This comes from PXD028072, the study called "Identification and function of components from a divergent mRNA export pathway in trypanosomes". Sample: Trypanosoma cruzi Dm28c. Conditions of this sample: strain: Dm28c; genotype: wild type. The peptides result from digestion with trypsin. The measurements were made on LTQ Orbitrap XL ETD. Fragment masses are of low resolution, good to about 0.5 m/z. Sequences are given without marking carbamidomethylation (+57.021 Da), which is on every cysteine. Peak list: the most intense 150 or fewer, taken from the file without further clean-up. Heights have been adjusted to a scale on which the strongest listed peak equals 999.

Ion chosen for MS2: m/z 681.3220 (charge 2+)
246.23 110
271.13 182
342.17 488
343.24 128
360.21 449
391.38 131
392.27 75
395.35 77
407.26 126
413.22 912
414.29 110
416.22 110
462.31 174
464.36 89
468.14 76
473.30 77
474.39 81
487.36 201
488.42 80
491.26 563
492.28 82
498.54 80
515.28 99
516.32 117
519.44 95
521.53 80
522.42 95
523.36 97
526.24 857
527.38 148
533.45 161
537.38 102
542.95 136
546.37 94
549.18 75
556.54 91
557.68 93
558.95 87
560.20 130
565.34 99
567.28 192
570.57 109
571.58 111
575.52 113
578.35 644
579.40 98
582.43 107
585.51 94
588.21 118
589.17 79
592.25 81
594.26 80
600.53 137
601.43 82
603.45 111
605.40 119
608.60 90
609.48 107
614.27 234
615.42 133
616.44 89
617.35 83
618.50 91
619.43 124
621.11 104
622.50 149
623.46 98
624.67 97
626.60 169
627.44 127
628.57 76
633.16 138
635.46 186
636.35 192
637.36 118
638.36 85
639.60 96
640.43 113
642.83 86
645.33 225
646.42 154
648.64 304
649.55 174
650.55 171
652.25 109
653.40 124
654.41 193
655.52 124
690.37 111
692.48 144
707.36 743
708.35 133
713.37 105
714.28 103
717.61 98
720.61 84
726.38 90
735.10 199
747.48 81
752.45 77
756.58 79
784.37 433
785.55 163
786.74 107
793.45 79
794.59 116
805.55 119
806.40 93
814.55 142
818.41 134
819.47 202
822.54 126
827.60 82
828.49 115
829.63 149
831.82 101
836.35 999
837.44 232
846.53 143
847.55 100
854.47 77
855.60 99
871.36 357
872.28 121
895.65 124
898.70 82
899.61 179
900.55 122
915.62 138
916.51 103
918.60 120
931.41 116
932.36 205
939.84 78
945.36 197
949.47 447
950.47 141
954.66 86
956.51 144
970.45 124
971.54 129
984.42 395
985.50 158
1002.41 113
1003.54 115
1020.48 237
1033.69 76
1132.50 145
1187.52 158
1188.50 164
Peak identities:
- y2 +AR, 246.23
- y3 +N, 360.21
- y4 +M, 491.26
- y5 +S, 578.35
- y6 +E, 707.36
- y7 +E, 836.35
- y8 +L, 949.47
- y9 +A, 1020.48
- b2 +(fo)-EI, 271.13
- b3 +A, 342.17
- b4 +A, 413.22
- b5 +L, 526.24
- b7 +EE, 784.37
- b8 +S, 871.36
- b9 +M, 1002.41
- b11 +NA, 1187.52
- y4-H2O, 473.30
- b4-H2O, 395.35
- b8-NH3, 854.47
- b9-H2O, 984.42
- b4 isotope, 414.29
- y4 isotope, 492.28
- b5 isotope, 527.38
- y5 isotope, 579.40
- y6 isotope, 708.35
- b7 isotope, 785.55
- y7 isotope, 837.44
- b8 isotope, 872.28
- y8 isotope, 950.47
- b9-H2O isotope, 985.50
ID: (fo)-EIAALEESMNAR (highly likely, 90%)
Modified residues: formylation on the N-terminus | Molecular formula: C55H92N16O22S | Error: +0.1 ppm | Matched intensity: 40% | Cleavages seen: 10 of 11 | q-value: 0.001 | Measured neutral mass: 1360.629 Da | Order not shown by the fragments: E1-I2